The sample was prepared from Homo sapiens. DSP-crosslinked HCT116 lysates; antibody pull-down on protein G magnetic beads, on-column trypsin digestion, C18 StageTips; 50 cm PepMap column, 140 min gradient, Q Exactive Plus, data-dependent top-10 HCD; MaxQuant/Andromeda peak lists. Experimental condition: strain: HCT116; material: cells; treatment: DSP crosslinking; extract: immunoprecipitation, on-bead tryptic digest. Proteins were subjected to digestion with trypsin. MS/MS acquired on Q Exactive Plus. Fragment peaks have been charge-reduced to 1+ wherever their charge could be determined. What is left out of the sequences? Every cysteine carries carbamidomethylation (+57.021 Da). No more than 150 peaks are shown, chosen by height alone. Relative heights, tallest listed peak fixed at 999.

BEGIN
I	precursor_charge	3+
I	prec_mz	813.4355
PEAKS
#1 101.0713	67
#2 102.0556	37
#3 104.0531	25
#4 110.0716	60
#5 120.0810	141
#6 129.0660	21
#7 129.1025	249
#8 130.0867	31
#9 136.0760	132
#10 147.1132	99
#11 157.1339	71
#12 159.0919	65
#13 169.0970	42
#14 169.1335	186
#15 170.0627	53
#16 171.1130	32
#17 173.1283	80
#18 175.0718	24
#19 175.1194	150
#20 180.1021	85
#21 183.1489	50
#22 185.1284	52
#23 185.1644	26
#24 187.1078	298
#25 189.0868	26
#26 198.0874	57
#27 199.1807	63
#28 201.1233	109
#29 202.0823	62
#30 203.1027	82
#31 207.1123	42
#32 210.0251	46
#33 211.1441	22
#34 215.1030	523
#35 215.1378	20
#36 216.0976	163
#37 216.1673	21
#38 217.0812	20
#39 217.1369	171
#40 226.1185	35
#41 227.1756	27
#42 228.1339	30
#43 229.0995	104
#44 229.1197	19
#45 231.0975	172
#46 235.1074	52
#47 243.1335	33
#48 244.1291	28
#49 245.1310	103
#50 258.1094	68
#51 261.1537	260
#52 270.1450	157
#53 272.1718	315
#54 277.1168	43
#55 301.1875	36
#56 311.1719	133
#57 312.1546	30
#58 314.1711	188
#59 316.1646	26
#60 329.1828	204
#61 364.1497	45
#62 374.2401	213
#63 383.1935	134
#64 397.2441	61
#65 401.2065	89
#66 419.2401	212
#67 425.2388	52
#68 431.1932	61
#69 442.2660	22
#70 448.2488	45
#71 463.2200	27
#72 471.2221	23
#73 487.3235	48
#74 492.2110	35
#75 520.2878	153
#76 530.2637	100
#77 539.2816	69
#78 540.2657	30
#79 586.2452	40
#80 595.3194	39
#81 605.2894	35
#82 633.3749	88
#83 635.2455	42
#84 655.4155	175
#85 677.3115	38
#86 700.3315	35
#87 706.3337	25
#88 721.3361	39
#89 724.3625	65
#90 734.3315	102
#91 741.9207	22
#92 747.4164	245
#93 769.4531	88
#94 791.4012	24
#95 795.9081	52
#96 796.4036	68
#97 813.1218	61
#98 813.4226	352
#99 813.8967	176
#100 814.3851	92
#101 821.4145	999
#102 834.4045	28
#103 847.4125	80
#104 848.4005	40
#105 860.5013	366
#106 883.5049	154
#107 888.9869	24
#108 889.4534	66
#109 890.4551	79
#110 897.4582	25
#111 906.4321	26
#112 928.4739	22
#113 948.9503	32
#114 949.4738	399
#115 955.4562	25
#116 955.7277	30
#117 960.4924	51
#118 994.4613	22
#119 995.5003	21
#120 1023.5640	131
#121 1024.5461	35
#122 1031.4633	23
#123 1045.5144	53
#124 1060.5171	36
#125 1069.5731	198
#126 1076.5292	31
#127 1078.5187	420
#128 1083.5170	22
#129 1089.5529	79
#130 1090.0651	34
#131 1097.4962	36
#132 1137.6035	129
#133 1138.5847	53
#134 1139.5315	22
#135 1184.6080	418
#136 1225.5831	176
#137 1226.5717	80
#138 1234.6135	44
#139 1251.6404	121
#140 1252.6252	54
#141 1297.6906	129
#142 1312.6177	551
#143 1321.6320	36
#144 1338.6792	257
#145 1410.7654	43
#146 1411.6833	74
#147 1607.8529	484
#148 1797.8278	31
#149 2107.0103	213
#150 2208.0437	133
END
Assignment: NADLSLAKSSISNNYLNLTFPR
Confidence: 0.90
Also possible: none found
Chemical formula: C107H172N30O35
Precursor mass error: +10.1 ppm
Bond coverage: 12 of 21
Protein match: [F-actin]-monooxygenase MICAL2 (MICAL2, O94851)
Position in protein: 639-660
Protein's organism: Homo sapiens
Interpreted peaks:
m/z 120.0810: imm F
m/z 136.0760: imm Y
m/z 175.1194: y1
m/z 272.1718: y2
m/z 419.2401: y3
m/z 520.2878: y4
m/z 633.3749: y5
m/z 747.4164: y6
m/z 813.4226: precursor³⁺
m/z 860.5013: y7
m/z 1023.5640: y8
m/z 1069.5731: y19²⁺
m/z 1137.6035: y9
m/z 1234.6135: y10-NH3
m/z 1251.6404: y10
m/z 1338.6792: y11